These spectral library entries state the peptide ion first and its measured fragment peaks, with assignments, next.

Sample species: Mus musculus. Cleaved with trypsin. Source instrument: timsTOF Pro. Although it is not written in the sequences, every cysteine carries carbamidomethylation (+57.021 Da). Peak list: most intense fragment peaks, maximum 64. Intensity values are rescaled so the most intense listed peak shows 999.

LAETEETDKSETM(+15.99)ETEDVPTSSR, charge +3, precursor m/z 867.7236
344.147 | 12 <EDV internal>; 415.225 | 18 <b4>; 450.238 | 11 <y4>; 544.267 | 15 <b5>; 547.289 | 239 <y5>;
560.764 | 11 <y10 2+>; 645.316 | 15 <a6>; 646.362 | 42 <y6>; 673.307 | 31 <b6>; 676.285 | 16 <y12-NH3 2+>;
685.805 | 15; 757.353 | 10; 761.385 | 137 <y7>; 800.023 | 18; 855.711 | 11;
861.726 | 51 <p-H2O 3+>; 887.344 | 19; 889.396 | 17 <b8>; 890.431 | 64 <y8>; 892.439 | 11;
912.394 | 11 <b16-NH3 2+>; 921.894 | 18; 946.404 | 11; 991.479 | 28 <y9>; 996.433 | 11;
1017.482 | 12 <b9>; 1020.446 | 19 <y18-H2O 2+>; 1027.942 | 49 <b18 2+>; 1061.967 | 14; 1120.543 | 39;
1124.568 | 11; 1334.614 | 31 <b12>; 1463.625 | 15 <b13-H2O>; 1581.760 | 35; 1610.687 | 37 <b14>;
1652.335 | 16; 1694.683 | 18; 1711.738 | 125 <b15>; 1734.778 | 17; 1795.757 | 28;
1822.777 | 31 <b16-H2O>; 1840.774 | 44 <b16>; 1929.859 | 78; 1938.782 | 19 <b17-NH3>; 1955.817 | 171 <b17>;
2026.892 | 28; 2036.944 | 38; 2055.873 | 266; 2058.898 | 52; 2091.007 | 13;
2170.941 | 20; 2186.951 | 92 <y19>; 2269.958 | 14 <y20-H2O>; 2287.017 | 30; 2288.980 | 96;
2398.053 | 14; 2416.041 | 66; 2420.025 | 23; 2487.047 | 37; 2538.176 | 43;
2584.182 | 183; 2601.159 | 999 <p>
Conf.: 99%

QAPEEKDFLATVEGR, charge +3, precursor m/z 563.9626
193.543 | 39; 355.125 | 61; 361.187 | 155 <y3>; 373.682 | 59; 381.675 | 57;
392.185 | 45; 416.720 | 74; 450.216 | 46; 460.260 | 143 <y4>; 461.256 | 41;
473.286 | 117; 490.265 | 51; 503.207 | 44; 521.268 | 45 <y14 3+>; 530.276 | 40;
552.291 | 73; 555.267 | 47; 561.304 | 358 <y5>; 568.384 | 46; 588.286 | 76;
599.272 | 39 <PEEKD internal>; 632.344 | 999 <y6>; 641.375 | 62; 645.324 | 65; 646.328 | 185;
666.433 | 66; 669.373 | 130; 676.947 | 39; 688.351 | 82 <y12-H2O 2+>; 745.885 | 50 <y13 2+>;
754.472 | 51; 759.421 | 85; 781.362 | 158; 783.468 | 61; 817.368 | 40;
826.348 | 42; 859.432 | 85; 861.443 | 39; 892.496 | 107 <y8>; 927.434 | 105 <b8-H2O>;
928.430 | 212; 931.505 | 93; 945.462 | 42; 973.466 | 42; 999.459 | 67;
1007.525 | 107 <y9>; 1012.518 | 173; 1111.561 | 175 <b10-H2O>; 1135.616 | 39 <y10>; 1136.658 | 63;
1150.550 | 69; 1163.520 | 55; 1263.212 | 42; 1264.661 | 123 <y11>; 1275.165 | 65;
1377.649 | 39; 1393.749 | 52; 1428.862 | 216; 1453.818 | 56; 1455.785 | 54;
1489.759 | 273; 1491.730 | 554; 1671.857 | 288; 1690.875 | 61
Conf.: 99%

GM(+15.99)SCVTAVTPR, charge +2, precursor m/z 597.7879
134.331 | 30; 186.998 | 33; 272.172 | 33 <y2>; 281.103 | 23; 299.722 | 36;
301.098 | 44; 309.114 | 35; 317.030 | 37; 321.122 | 26; 337.150 | 30;
343.117 | 48; 373.228 | 145 <y3>; 374.224 | 47; 410.297 | 22; 420.154 | 29;
421.209 | 23; 424.140 | 46; 427.222 | 30; 430.178 | 42; 434.117 | 41 <b4-H2O>;
437.450 | 29; 470.265 | 31; 472.297 | 87 <y4>; 473.293 | 27; 484.771 | 24;
486.757 | 28 <y9-H2O 2+>; 488.289 | 37; 501.218 | 63; 537.278 | 35; 543.332 | 352 <y5>;
551.200 | 38 <b5>; 553.222 | 45; 561.266 | 56; 565.789 | 176 <p-CH4SO 2+>; 583.192 | 47;
601.291 | 25; 606.222 | 29; 617.212 | 29; 627.380 | 28; 632.249 | 25;
634.224 | 35; 640.336 | 28; 644.381 | 947 <y6>; 647.400 | 30; 659.291 | 23 <b7-CH4SO>;
705.285 | 58 <b7-H2O>; 720.351 | 28; 726.422 | 33 <y7-NH3>; 743.452 | 484 <y7>; 744.930 | 28;
759.363 | 32; 795.363 | 22; 804.342 | 29 <b8-H2O>; 811.246 | 26; 875.456 | 31;
885.328 | 31; 903.486 | 331 <y8>; 905.511 | 37; 974.497 | 23; 990.513 | 999 <y9>;
994.519 | 23; 1050.477 | 22; 1195.648 | 101; 1290.632 | 32
Conf.: 99%

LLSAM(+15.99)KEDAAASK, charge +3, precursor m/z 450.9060
234.145 | 56 <y2>; 305.185 | 89 <y3>; 376.224 | 41 <y4>; 387.150 | 40; 400.210 | 59;
410.221 | 45 <y8 2+>; 419.206 | 57; 447.258 | 118 <y5>; 466.231 | 77; 481.398 | 49;
483.735 | 165 <y9 2+>; 497.260 | 46; 515.248 | 87 <b10-NH3 2+>; 520.237 | 77; 522.266 | 77;
559.279 | 39 <b11 2+>; 562.293 | 171 <y6>; 564.786 | 55; 578.299 | 68; 579.251 | 53;
586.290 | 184; 592.821 | 39; 598.293 | 56; 619.817 | 46; 622.291 | 41;
634.287 | 44; 641.309 | 44; 657.320 | 90; 661.262 | 53; 669.324 | 65;
673.307 | 125 <y7-H2O>; 678.283 | 62; 685.321 | 60; 691.331 | 574 <y7>; 705.325 | 45;
733.317 | 72; 749.322 | 62; 756.369 | 111; 804.369 | 41; 819.430 | 382 <y8>;
820.358 | 213; 827.413 | 73; 829.413 | 47; 869.442 | 65; 879.446 | 44;
884.460 | 75; 887.424 | 68 <b8-NH3>; 891.400 | 93; 902.474 | 328; 909.398 | 87;
940.477 | 40; 960.438 | 59; 962.442 | 46; 966.458 | 134 <y9>; 973.500 | 205 <y10-CH4SO>;
979.458 | 50; 1025.504 | 53; 1037.493 | 58 <y10>; 1060.569 | 691; 1124.537 | 999 <y11>;
1173.624 | 135 <y12-CH4SO>; 1219.652 | 62; 1237.616 | 600 <y12>; 2461.305 | 60
Conf.: 99%

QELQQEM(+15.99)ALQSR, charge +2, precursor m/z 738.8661
230.117 | 38 <a2>; 240.097 | 25 <b2-H2O>; 258.110 | 65 <b2>; 262.154 | 48 <y2>; 371.195 | 110 <b3>;
390.214 | 131 <y3>; 471.257 | 25; 473.244 | 24; 481.245 | 103 <b4-H2O>; 495.250 | 27;
503.301 | 113 <y4>; 544.769 | 24 <y9-H2O 2+>; 545.268 | 40 <y9-NH3 2+>; 545.760 | 73; 557.306 | 23 <y5-NH3>;
574.341 | 161 <y5>; 581.310 | 26; 601.303 | 23 <y10-H2O 2+>; 610.301 | 154 <y10 2+>; 623.312 | 30;
627.313 | 65 <b5>; 653.341 | 21; 657.376 | 73 <y6-CH4SO>; 658.371 | 29; 684.352 | 33;
698.862 | 23; 699.361 | 50; 721.365 | 260 <y6>; 721.848 | 36; 730.364 | 40 <p-NH3 2+>;
730.862 | 93; 757.372 | 26; 786.413 | 63; 850.415 | 293 <y7>; 865.419 | 22;
886.376 | 37 <b7-NH3>; 897.453 | 35; 903.413 | 22 <b7>; 939.392 | 30; 957.415 | 30 <b8-NH3>;
961.465 | 83 <y8-NH3>; 962.448 | 26; 978.478 | 432 <y8>; 1042.539 | 24 <y9-CH4SO>; 1072.498 | 28;
1088.529 | 25 <y9-H2O>; 1089.523 | 65 <y9-NH3>; 1091.511 | 30; 1106.540 | 179 <y9>; 1108.560 | 27;
1142.526 | 29; 1155.636 | 31; 1157.621 | 21; 1158.624 | 23; 1185.586 | 68;
1217.598 | 36; 1219.633 | 160 <y10>; 1220.573 | 77; 1221.599 | 38; 1376.704 | 56;
1394.720 | 282; 1412.732 | 116; 1458.718 | 999; 1476.712 | 615
Conf.: 99%